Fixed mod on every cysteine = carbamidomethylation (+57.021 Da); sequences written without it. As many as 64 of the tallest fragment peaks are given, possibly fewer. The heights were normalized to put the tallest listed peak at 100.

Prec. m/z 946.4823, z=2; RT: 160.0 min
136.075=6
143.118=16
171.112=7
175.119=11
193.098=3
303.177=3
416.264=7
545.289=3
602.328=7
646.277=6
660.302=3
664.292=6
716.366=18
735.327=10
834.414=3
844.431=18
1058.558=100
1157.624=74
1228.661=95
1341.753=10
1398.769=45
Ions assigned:
  175.12 y1
  303.18 y2
  416.26 y3
  602.33 y5
  716.37 y6
  844.43 y7
  1058.56 y9
  1157.62 y10
  1228.66 y11
  1341.75 y12
  1398.77 y13
  664.29 b7
  735.33 b8
  646.28 b7-18
  193.10 a2
  143.12 internal GL-28
  171.11 internal GL
  136.08 immonium Y
Potential peptides:
  GYDSAGLAVLTQNGELQR: 0.99
Modified residues: none | Formula: C80H130N24O29 | Explained intensity: 98% | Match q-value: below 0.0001 | Protein: Glutamine--fructose-6-phosphate aminotransferase [isomerizing] (glmS, Q88BX8) | Location: 28-45 | Species: Pseudomonas putida | Neutral mass: 1890.950 Da

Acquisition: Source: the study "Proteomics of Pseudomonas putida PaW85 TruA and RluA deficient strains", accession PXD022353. The biological material was derived from Pseudomonas putida KT2440. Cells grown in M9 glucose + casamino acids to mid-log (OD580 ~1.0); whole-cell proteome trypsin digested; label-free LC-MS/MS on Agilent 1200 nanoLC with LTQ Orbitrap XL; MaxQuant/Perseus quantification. Experimental condition: strain: PaW85 (KT2440 isogenic); material: whole cells; genotype: truA deletion; medium: M9 glucose + casamino acids; time: mid-log phase. Enzyme: trypsin. Analysis was carried out on LTQ Orbitrap XL.